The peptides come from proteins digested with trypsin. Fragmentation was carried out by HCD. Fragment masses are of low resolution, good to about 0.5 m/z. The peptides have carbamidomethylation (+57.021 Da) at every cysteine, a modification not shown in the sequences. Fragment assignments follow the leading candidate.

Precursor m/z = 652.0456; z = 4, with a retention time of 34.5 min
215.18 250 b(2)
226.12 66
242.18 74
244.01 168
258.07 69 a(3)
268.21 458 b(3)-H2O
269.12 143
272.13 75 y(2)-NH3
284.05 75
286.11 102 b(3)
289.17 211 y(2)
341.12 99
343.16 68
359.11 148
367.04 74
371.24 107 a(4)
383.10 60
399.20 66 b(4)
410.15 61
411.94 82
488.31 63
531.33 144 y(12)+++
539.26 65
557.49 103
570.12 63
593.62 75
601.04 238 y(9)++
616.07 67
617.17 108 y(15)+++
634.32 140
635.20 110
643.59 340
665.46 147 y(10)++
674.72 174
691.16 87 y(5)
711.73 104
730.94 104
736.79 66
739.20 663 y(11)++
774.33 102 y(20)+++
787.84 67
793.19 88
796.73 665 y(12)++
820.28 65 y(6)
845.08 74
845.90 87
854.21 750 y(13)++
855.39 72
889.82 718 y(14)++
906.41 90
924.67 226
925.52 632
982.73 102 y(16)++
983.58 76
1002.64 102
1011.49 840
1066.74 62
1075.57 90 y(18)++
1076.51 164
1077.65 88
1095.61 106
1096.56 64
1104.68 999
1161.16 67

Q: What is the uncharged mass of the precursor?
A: 2604.153 Da, where the mass equals 4 times (m/z − 1.00728).

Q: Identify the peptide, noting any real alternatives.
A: LTAIGEGDAADDFESHRESWENR
Reliability: 0.99
Could also be: nothing close